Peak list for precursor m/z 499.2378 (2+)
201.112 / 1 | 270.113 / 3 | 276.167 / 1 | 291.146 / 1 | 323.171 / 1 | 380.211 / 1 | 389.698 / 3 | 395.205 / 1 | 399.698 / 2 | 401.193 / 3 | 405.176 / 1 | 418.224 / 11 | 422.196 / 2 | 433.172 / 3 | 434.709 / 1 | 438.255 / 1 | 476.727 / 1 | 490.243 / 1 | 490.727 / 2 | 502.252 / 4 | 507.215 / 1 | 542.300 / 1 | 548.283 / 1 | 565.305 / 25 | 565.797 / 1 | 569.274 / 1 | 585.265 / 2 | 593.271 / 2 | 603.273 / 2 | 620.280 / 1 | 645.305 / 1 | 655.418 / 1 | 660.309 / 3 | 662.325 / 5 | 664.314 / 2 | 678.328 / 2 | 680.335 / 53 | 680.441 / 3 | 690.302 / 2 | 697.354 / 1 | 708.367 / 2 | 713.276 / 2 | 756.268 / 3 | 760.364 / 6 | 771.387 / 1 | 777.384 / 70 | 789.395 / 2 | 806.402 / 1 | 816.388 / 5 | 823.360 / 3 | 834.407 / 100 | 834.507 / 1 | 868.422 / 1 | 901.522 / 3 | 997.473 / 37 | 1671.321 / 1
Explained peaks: y7+ (834.407), y6+ (777.384), y5+ (680.335), parent+ (997.473), y4+ (565.305), y6-NH3+ (760.364), y5-H2O+ (662.325), y7-H2O+ (816.388), b7+ (823.360), b4+ (433.172), parent-NH3++ (490.727), internal PDFKD (603.273), y4-NH3+ (548.283), a4+ (405.176)
Assignment: YGPDFKDR
Probability: 0.99
Mods: none
Chemical formula: C45H64N12O14
Theoretical neutral mass: 996.4665 Da
Precursor mass error: -5.5 ppm
Matched intensity: 78%
Backbone bonds with an ion: 5 of 7
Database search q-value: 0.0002
Source protein: Periplakin (PPL, O60437)
Residues: 347-354

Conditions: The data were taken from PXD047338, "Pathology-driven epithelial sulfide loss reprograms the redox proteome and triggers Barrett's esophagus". Origin (species): Homo sapiens. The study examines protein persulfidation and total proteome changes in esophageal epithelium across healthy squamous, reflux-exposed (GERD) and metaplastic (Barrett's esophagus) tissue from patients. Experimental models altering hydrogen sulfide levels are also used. The sample: material: esophageal biopsy. Protein digestion was performed with trypsin. The spectra were recorded on timsTOF Pro 2.